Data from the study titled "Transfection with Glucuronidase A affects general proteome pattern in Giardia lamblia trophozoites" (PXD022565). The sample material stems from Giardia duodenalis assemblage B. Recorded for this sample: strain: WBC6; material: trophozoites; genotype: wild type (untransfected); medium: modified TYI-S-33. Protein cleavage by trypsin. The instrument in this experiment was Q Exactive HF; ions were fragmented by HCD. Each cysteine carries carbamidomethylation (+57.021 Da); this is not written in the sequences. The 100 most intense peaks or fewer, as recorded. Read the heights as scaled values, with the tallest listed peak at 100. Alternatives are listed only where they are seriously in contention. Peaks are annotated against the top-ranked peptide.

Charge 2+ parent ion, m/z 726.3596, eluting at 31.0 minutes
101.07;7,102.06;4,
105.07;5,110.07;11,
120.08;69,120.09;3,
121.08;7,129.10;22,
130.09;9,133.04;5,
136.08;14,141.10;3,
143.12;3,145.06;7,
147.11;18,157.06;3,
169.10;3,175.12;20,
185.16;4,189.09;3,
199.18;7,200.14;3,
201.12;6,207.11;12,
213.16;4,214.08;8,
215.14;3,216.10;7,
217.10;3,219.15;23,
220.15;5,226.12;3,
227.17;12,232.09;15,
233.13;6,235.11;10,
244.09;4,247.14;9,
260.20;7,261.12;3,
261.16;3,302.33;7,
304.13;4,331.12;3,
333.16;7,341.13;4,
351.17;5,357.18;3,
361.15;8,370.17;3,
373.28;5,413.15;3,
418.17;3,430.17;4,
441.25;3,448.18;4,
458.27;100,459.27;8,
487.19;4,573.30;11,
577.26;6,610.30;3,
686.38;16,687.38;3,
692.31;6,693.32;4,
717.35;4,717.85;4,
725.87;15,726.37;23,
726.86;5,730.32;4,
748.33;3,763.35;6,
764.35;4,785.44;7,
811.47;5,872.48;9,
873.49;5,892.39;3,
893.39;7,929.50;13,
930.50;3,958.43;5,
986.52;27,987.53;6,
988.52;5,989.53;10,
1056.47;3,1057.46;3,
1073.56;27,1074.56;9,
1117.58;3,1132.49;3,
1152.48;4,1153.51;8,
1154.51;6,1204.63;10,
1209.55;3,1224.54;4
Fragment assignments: 175.12 -> y1 | 458.27 -> y4 | 573.30 -> y5 | 686.38 -> y6 | 785.44 -> y7 | 872.48 -> y8 | 929.50 -> y9 | 986.52 -> y10 | 1073.56 -> y11 | 145.06 -> b2 | 232.09 -> b3 | 441.25 -> y4-17 | 214.08 -> b3-18 | 361.15 -> b4-18 | 448.18 -> b5-18 | 748.33 -> b9-18 | 717.35 -> prec-18^2 | 717.85 -> prec-17^2 | 185.16 -> int VI-28 | 207.11 -> int SF-28 | 213.16 -> int VI | 217.10 -> int SF-18 | 235.11 -> int SF | 120.08 -> imm. F | 121.08 -> imm. F iso1 | 459.27 -> y4 iso1 | 930.50 -> y9 iso1 | 987.53 -> y10 iso1 | 1074.56 -> y11 iso1
Top candidate: SGSFSGGSVIDPSVR
Assignment confidence: 0.99
Could also be: none in contention
Modified residues: none
Calculated mass: 1450.7052 Da
Intensity explained: 49%
Backbone bonds with an ion: 11 of 14
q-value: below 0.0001
Observed mass: 1450.705 Da
Residues the ladder does not order: S1-G2, P12-V14